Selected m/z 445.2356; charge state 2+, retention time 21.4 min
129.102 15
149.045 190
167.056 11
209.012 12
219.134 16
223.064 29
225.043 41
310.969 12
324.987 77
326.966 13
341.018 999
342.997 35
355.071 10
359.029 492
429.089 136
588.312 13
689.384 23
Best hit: AEKPASSSL
Confidence: 90%
Could also be: none found
Chemical formula: C37H64N10O15 | Theoretical neutral mass: 888.4553 Da | Precursor mass error: +1.6 ppm | Matched intensity: 2% | Bond coverage: 2 of 8 | Source protein: Nuclear pore complex protein Nup88 (NUP88, Q99567) | Protein positions: 39-47 | Taxon: Homo sapiens | Neutral mass: 888.457 Da
Fragment ions: {"y7": 689.384, "y2": 219.134}

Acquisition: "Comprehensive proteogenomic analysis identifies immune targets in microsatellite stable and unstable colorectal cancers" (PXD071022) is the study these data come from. Species of origin: Homo sapiens. Sample conditions: material: primary tumor tissue (colon); clinical group: colorectal adenocarcinoma; extract: HLA class I peptides (W6/32 immunoprecipitation). Measurement was carried out with no protease digestion. Instrument of acquisition: Orbitrap Ascend.